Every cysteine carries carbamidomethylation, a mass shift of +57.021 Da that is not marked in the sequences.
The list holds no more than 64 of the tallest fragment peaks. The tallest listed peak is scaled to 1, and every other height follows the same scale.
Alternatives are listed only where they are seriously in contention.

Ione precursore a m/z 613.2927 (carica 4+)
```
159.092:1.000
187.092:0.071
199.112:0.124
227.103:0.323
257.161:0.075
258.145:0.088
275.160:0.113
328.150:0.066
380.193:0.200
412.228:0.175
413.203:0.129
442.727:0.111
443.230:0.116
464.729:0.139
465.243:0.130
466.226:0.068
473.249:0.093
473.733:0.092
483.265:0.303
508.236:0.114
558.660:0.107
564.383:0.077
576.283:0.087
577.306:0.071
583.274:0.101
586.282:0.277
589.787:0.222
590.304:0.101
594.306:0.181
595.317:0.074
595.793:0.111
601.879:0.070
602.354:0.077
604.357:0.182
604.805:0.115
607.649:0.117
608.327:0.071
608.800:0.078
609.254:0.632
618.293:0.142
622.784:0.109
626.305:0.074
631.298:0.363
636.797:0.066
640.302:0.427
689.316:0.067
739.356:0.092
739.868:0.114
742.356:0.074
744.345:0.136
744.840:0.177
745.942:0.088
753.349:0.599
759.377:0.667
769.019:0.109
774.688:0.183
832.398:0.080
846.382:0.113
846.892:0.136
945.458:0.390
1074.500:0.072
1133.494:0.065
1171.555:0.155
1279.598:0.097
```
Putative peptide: KSTVTTHEMYTPEWFEAHQK, very high, 99%
Error: +1.8 ppm | Cleavages seen: 10 of 19 | Protein: Alveolin domain containing intermediate filament IMC1 (ALV1, A0A125YFV7) | Residues: 516-535 | Protein's organism: Toxoplasma gondii | Precursor neutral mass: 2449.142 Da | Order not fixed by the main ion series: S2-T3, V4-E8, M9-Y10, F15-E16, H18-K20
Peak identities:
412.228  y3+ +HQK
483.265  y4+ +A
759.377  y6+ +FE
380.193  y6++
945.458  y7+ +W
1074.500  y8+ +E
1171.555  y9+ +P
586.282  y9++
636.797  y10++ +T
774.688  y19+++
159.092  b3++ +KST
442.727  b8++
1279.598  b11+ +MYT
640.302  b11++
753.349  b13++ +PE
846.382  b14++ +W
257.161  y2-H2O+
258.145  y2-NH3+
742.356  y6-NH3+
631.298  b11-H2O++
744.345  b13-H2O++
744.840  b13-NH3++
227.103  PE internal
328.150  TPE internal
443.230  b8++ isotope

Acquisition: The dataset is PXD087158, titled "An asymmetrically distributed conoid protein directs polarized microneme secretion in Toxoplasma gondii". The sample was prepared from Toxoplasma gondii ME49. Proximity-labelling proteomics in Toxoplasma gondii to map protein neighbourhoods of the inner conoid. CF5-TurboID samples were compared with cytosolic TurboID controls, and N- and C-terminal ICAT TurboID fusions were compared with matching controls, with two to three biological replicates each. Recorded for this sample: extract: streptavidin enrichment of biotinylated proteins, in-gel tryptic digest. Proteins were digested with trypsin.